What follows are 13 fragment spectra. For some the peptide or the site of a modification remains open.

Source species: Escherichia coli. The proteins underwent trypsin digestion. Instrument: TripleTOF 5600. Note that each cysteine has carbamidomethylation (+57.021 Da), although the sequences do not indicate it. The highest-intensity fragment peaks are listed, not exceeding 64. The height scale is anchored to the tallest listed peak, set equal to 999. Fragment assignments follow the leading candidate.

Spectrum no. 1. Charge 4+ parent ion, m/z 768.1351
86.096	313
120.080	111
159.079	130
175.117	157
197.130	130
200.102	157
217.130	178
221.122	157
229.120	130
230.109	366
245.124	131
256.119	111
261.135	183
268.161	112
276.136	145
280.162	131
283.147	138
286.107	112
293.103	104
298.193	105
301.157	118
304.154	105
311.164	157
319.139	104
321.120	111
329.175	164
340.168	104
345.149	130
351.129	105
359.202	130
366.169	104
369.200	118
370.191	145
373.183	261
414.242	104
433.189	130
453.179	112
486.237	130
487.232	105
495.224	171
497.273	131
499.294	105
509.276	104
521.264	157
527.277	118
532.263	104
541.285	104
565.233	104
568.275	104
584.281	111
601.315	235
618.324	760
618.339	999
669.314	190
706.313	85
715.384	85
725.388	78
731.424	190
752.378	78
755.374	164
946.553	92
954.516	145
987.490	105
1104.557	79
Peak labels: 175.12 [y1 +R], 618.34 [y5], 731.42 [y6 +I], 159.08 [b2 +TG], 230.11 [b3 +A], 414.24 [b5 +AL], 601.32 [y5-17], 301.16 [y5-17^2], 497.27 [b6-18], 725.39 [b8-18], 200.10 [int GAA], 86.10 [imm L/I], 120.08 [imm F]
Best candidate: TGAALTLDGATFSSETTLNNGTNTIPFQAR
Match probability: 60%
Runners-up: none in contention

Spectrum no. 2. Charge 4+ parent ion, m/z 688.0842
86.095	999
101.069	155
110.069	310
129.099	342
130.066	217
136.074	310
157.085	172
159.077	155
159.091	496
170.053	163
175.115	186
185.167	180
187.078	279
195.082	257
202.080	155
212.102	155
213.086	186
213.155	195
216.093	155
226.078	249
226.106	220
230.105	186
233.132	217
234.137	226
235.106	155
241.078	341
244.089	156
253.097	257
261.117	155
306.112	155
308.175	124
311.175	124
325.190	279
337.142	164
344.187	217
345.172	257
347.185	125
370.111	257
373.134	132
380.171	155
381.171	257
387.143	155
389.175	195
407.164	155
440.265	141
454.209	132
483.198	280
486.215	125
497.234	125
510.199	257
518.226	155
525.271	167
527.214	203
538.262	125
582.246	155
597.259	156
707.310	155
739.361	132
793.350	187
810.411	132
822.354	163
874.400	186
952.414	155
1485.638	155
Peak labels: 525.27 [y4], 739.36 [y14^2], 518.23 [b4], 874.40 [b7 +ENI], 344.19 [y3-18], 345.17 [y3-17], 325.19 [b3-64], 233.13 [a2], 373.13 [int EEN], 86.10 [imm L/I], 101.07 [imm Q], 110.07 [imm H], 136.07 [imm Y], 159.09 [imm W]
Best candidate: M(+15.99)LQEENIWIVGTAGEADHTLYQSK
Match probability: 60%
Runners-up: none in contention

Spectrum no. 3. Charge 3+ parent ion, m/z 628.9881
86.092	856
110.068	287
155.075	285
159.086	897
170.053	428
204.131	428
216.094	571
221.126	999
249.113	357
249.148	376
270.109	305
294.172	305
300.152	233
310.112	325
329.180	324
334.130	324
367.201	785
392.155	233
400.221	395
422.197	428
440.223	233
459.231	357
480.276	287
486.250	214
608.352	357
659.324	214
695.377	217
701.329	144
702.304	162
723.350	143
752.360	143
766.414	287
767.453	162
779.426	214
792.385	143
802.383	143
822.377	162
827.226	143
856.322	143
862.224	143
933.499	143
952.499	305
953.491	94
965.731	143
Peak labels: 204.13 [y2 +GK], 367.20 [y3 +Y], 480.28 [y4 +L], 608.35 [y6 +GA], 695.38 [y7 +S], 766.41 [y8 +A], 952.50 [y9 +W], 459.23 [b4-18], 802.38 [b8-18], 221.13 [a2]
Best candidate: TFLDQTGGLWASGALYGK
Match probability: 90%
Runners-up: none in contention
Calculated monoisotopic mass: 1883.9418 Da
Error: +0.4 ppm
Bonds covered: 7 of 17

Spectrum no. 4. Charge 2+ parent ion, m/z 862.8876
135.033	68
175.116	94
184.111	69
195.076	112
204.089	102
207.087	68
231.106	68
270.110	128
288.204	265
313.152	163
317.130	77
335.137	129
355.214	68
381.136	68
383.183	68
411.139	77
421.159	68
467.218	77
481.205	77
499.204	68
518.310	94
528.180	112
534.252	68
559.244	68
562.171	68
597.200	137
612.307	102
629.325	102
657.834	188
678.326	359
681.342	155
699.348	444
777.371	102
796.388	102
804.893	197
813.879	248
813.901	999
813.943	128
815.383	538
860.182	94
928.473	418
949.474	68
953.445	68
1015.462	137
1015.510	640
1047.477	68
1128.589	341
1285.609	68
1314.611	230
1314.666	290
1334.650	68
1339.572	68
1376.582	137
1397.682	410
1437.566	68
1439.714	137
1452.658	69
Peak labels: 175.12 [y1 +R], 288.20 [y2 +L], 678.33 [y5 +CTE], 815.38 [y6 +H], 928.47 [y7 +I], 1015.51 [y8 +S], 1128.59 [y9 +L], 629.33 [y10^2 +E], 1314.67 [y11 +G], 657.83 [y11^2], 597.20 [b5], 1047.48 [b9], 1437.57 [b12 +CTE], 1397.68 [y12-18], 699.35 [y12-18^2], 313.15 [b3-98], 612.31 [b6-98], 949.47 [b9-98], 1339.57 [b12-98], 1452.66 [b13-98], 813.90 [precursor-98^2]
Best candidate: T(+79.97)QTGELSIHCTELR
Match probability: 65%
Runners-up: TQT(+79.97)GELSIHCTELR (35%)
Localization is not certain.
Protein's organism: Escherichia coli

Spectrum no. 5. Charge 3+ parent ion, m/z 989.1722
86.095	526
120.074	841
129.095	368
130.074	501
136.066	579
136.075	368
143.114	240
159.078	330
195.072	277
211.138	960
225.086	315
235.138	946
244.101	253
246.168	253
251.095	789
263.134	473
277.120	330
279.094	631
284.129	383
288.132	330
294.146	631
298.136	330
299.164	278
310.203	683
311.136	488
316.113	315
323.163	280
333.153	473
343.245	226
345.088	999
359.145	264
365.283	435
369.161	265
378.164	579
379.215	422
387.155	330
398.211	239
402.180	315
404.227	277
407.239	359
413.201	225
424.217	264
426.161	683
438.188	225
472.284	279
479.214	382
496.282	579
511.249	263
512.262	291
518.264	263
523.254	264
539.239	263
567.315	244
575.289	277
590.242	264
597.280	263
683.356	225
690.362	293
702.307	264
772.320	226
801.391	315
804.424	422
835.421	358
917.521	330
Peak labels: 294.15 [y2 +M(+15.99)K], 407.24 [y3 +L], 683.36 [y5 +FE], 835.42 [y16^2], 263.13 [b2 +YV], 378.16 [b3 +D], 801.39 [b6 +YFL], 277.12 [y2-17], 518.26 [y4-18], 804.42 [y7-64], 86.10 [imm L/I], 136.08 [imm Y]
Best candidate: YVDYFLPIVADAEAGFGGVLNAFELM(+15.99)K
Match probability: 90%
Runners-up: none in contention
Calculated monoisotopic mass: 2964.4619 Da
Error: +11.1 ppm
Bonds covered: 7 of 26
Protein's organism: Escherichia coli

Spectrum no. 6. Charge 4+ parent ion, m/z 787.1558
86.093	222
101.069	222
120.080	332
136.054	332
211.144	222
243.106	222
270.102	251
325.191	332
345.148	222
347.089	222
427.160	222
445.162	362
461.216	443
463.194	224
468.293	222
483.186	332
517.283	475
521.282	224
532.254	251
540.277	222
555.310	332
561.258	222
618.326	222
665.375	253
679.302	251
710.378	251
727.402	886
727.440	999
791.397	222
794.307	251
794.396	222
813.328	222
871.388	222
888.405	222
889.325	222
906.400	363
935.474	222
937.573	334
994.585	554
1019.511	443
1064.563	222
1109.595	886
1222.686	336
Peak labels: 517.28 [y5], 727.40 [y7 +PL], 994.59 [y10 +GPL], 1109.60 [y11 +D], 555.31 [y11^2], 1222.69 [y12 +I], 463.19 [b4], 906.40 [b8], 710.38 [y7-17], 888.41 [b8-18], 325.19 [int PLN], 120.08 [imm F]
Best candidate: NGQYDNTIILFTSDNGAVIDGPLPLNGAQK
Match probability: 60%
Runners-up: none in contention

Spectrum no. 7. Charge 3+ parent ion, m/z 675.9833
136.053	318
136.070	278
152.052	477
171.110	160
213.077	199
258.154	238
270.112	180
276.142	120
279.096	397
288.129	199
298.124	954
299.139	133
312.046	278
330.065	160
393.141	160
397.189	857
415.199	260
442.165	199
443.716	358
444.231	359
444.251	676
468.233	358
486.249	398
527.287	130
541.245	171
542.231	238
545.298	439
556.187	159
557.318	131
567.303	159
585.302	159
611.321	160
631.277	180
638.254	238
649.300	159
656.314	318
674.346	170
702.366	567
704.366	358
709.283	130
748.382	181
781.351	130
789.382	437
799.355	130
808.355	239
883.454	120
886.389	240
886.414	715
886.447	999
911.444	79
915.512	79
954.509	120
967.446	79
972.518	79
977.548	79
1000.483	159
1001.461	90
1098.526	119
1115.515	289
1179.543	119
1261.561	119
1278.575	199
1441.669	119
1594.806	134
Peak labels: 444.25 [y4], 545.30 [y5 +T], 674.35 [y6 +E], 789.38 [y7 +D], 886.41 [y8 +P], 443.72 [y8^2], 1000.48 [y9 +N], 1115.52 [y10 +D], 1278.58 [y11 +Y], 415.20 [b3 +EWV], 486.25 [b4 +A], 585.30 [b5 +V], 748.38 [b6 +Y], 911.44 [b7 +Y], 527.29 [y5-18], 656.31 [y6-18], 631.28 [y11-17^2], 298.12 [b2-18], 397.19 [b3-18], 468.23 [b4-18], 567.30 [b5-18], 288.13 [a2], 557.32 [a5], 442.17 [int YYD]
Best candidate: EWVAVYYDNPDETPAEK
Match probability: 90%
Runners-up: none in contention
Calculated monoisotopic mass: 2024.9004 Da
Error: +13.7 ppm
Bonds covered: 11 of 16
Protein's organism: Escherichia coli

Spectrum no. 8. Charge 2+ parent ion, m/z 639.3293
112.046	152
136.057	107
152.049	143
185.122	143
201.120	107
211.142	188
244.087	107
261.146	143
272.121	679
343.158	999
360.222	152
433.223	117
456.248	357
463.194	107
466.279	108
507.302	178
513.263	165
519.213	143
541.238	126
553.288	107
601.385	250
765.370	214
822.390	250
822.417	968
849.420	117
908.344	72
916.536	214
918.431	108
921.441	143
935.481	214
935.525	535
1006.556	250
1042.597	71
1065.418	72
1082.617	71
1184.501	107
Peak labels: 822.39 [y7], 935.48 [y8 +L], 343.16 [b4], 456.25 [b5 +L]
Best candidate: DAGVLANYETPK
Match probability: 60%
Runners-up: none in contention

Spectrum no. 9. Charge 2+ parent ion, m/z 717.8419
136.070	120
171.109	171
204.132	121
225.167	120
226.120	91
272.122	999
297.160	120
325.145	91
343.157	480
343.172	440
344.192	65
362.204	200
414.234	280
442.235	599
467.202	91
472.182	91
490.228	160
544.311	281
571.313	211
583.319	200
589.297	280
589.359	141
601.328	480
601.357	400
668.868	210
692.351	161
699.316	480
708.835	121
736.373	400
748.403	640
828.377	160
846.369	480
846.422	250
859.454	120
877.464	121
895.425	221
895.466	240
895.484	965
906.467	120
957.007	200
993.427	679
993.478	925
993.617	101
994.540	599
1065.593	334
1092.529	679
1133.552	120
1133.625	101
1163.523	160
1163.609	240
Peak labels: 204.13 [y2 +GK], 362.20 [y4 +GT], 699.32 [y7 +GLS(+79.97)], 846.37 [y8 +F], 993.43 [y9 +F], 1092.53 [y10 +V], 272.12 [b3 +GDV], 343.16 [b4 +A], 442.24 [b5 +V], 589.30 [b6 +F], 736.37 [b7 +F], 906.47 [b9 +GL], 344.19 [y4-18], 544.31 [y6-98], 601.33 [y7-98], 748.40 [y8-98], 828.38 [y8-18], 895.47 [y9-98], 994.54 [y10-98], 1065.59 [y11-98], 325.15 [b4-18], 1133.55 [b12-98], 414.23 [a5], 708.84 [precursor-18^2]
Best candidate: GDVAVFFGLS(+79.97)GTGK
Match probability: 90%
Runners-up: GDVAVFFGLSGT(+79.97)GK (10%)
Localization is not certain.
Calculated monoisotopic mass: 1433.6592 Da
Error: +7.0 ppm
Bonds covered: 8 of 13
Protein's organism: Escherichia coli

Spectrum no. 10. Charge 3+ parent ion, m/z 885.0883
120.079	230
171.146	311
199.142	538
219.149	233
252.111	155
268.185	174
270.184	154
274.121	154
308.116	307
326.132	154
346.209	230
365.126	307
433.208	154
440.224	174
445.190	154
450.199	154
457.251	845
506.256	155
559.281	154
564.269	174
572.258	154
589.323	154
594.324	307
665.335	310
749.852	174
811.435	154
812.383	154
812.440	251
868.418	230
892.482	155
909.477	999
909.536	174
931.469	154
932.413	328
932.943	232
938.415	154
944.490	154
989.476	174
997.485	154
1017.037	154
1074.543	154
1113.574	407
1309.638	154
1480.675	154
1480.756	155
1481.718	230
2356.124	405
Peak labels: 457.25 [y4], 665.34 [y6 +AH], 909.48 [y8 +PF], 1113.57 [y10 +GF], 932.41 [y18^2], 199.14 [b2 +VV], 346.21 [b3 +F], 440.22 [y4-17], 749.85 [y15-98^2], 171.15 [a2], 365.13 [int FCG], 120.08 [imm F]
Best candidate: VVFCGINPGLSS(+79.97)AGTGFPFAHPANR
Match probability: 35%
Runners-up: VVFCGINPGLSSAGT(+79.97)GFPFAHPANR (30%); VVFCGINPGLS(+79.97)SAGTGFPFAHPANR (25%)
Localization is not certain.
Protein's organism: Escherichia coli

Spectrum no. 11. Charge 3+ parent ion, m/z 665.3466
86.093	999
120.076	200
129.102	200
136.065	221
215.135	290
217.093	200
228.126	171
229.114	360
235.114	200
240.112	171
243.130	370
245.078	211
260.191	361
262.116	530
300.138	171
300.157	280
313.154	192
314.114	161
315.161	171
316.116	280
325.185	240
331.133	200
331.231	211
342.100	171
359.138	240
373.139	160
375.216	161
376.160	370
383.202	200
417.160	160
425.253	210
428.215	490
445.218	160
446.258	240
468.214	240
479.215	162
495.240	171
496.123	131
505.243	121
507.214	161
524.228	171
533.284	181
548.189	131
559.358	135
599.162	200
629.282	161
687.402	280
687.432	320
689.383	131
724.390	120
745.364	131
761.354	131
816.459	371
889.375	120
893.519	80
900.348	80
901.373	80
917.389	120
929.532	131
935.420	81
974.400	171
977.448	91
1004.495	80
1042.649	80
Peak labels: 331.23 [y3 +ALK], 446.26 [y4 +D], 687.40 [y7 +GAI], 816.46 [y8 +E], 929.53 [y9 +L], 262.12 [b2 +FN], 376.16 [b3 +N], 129.10 [y1-18], 359.14 [b3-17]
Best candidate: FNNFINDSLLEGAIDALK
Match probability: 90%
Runners-up: none in contention
Calculated monoisotopic mass: 1993.0157 Da
Error: +1.2 ppm
Bonds covered: 7 of 17
Protein's organism: Escherichia coli

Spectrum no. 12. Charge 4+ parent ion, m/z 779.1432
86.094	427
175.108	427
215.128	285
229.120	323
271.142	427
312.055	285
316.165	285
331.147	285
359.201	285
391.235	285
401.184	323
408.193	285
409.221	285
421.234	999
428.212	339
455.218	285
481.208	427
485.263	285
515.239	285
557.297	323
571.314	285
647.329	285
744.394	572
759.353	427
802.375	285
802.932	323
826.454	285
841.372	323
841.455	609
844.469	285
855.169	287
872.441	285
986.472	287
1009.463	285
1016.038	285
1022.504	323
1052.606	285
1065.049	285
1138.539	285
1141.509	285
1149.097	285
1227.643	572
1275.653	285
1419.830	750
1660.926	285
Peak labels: 647.33 [y5], 744.39 [y6 +P], 841.46 [y7 +P], 1419.83 [y12], 316.17 [b3 +AIM], 759.35 [b8], 872.44 [b9 +L], 986.47 [b10 +N], 802.93 [y14-17^2], 1660.93 [y15-18], 86.09 [imm L/I]
Best candidate: AIMASDLGLNPNS(+79.97)AGSDIRVPLPPLTEER
Match probability: 30%
Runners-up: AIMASDLGLNPNSAGS(+79.97)DIRVPLPPLTEER (25%)
Localization is not certain.

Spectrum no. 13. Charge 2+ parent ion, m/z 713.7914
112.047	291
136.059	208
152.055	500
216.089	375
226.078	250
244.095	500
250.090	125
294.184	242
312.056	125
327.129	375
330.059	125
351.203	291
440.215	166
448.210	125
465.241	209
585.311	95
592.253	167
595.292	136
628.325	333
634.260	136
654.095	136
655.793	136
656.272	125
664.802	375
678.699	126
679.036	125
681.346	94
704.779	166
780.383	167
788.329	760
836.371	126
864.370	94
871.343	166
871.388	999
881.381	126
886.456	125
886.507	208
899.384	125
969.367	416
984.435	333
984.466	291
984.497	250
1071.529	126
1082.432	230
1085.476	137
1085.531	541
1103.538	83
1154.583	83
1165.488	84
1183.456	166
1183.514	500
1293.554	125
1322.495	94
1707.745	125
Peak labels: 294.18 [y2 +FK], 351.20 [y3 +G], 465.24 [y4 +N], 788.33 [y6 +CY], 969.37 [y7 +T(+79.97)], 1082.43 [y8 +L], 592.25 [y9^2 +T], 244.10 [b2 +NE], 448.21 [y4-17], 871.39 [y7-98], 984.47 [y8-98], 1165.49 [y9-18], 226.08 [b2-18], 327.13 [b3-18], 440.22 [b4-18], 864.37 [b7-98], 664.80 [precursor-98^2], 704.78 [precursor-18^2]
Best candidate: NETLT(+79.97)CYNGFK
Match probability: 99%
Runners-up: none in contention
Calculated monoisotopic mass: 1425.5636 Da
Error: +3.3 ppm
Bonds covered: 7 of 10
Protein's organism: Escherichia coli